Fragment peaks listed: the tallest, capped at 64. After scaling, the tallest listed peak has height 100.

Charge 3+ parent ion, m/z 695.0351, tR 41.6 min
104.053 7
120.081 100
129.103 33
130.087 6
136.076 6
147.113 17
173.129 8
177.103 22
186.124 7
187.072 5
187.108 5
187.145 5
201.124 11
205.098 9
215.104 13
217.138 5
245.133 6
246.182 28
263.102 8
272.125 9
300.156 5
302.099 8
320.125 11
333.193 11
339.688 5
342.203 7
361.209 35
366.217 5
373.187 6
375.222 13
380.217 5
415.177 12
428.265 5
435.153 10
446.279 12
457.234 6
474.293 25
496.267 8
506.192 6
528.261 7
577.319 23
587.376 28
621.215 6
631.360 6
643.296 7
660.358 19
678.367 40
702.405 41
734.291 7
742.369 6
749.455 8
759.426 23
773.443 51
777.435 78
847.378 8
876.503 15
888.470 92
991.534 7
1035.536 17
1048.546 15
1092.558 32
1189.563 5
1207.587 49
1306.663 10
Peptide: FGKLMTVVDGFDADLIDVK
Estimated confidence: 0.99
Mods: none; Calculated mass: 2082.0707 Da; Error: +6.1 ppm; Explained intensity: 90%
Annotated peaks:
104.053 7 imm(M)
120.081 100 imm(F)
129.103 33 y1-18
130.087 6 y1-17
136.076 6 unknown
147.113 17 y1
173.129 8 int TV-28
177.103 22 a2
186.124 7 int GK
187.072 5 int DA
187.108 5 int VD-28
187.145 5 unknown
201.124 11 int TV
205.098 9 b2
215.104 13 int VD
217.138 5 int LM-28
245.133 6 int LM
246.182 28 y2
263.102 8 int FD
272.125 9 int VDG
300.156 5 int ADL
302.099 8 int DAD
320.125 11 int DGF
333.193 11 b3
339.688 5 b6^2+
342.203 7 int DLI
361.209 35 y3
366.217 5 unknown
373.187 6 unknown
375.222 13 unknown
380.217 5 b7-18^2+
415.177 12 unknown
428.265 5 b4-18
435.153 10 int DGFD
446.279 12 b4
457.234 6 int DLID
474.293 25 y4
496.267 8 b9^2+
506.192 6 unknown
528.261 7 unknown
577.319 23 b5
587.376 28 y5
621.215 6 unknown
631.360 6 unknown
643.296 7 unknown
660.358 19 b6-18
678.367 40 b6
702.405 41 y6
734.291 7 unknown
742.369 6 unknown
749.455 8 unknown
759.426 23 b7-18
773.443 51 y7
777.435 78 b7
847.378 8 unknown
876.503 15 b8
888.470 92 y8
991.534 7 b9
1035.536 17 y9
1048.546 15 b10
1092.558 32 y10
1189.563 5 unknown
1207.587 49 y11
1306.663 10 y12

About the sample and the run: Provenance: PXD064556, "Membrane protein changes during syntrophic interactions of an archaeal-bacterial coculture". The study's record names Nitratidesulfovibrio vulgaris str. Hildenborough and Methanococcus maripaludis S2. Sample details: treatment: monoculture; material: whole cells; medium: CCMA medium, anaerobic, 37 °C; time: stationary phase. Proteolysis was carried out with trypsin. Fragment spectra were generated by HCD and measured on Orbitrap Exploris 480.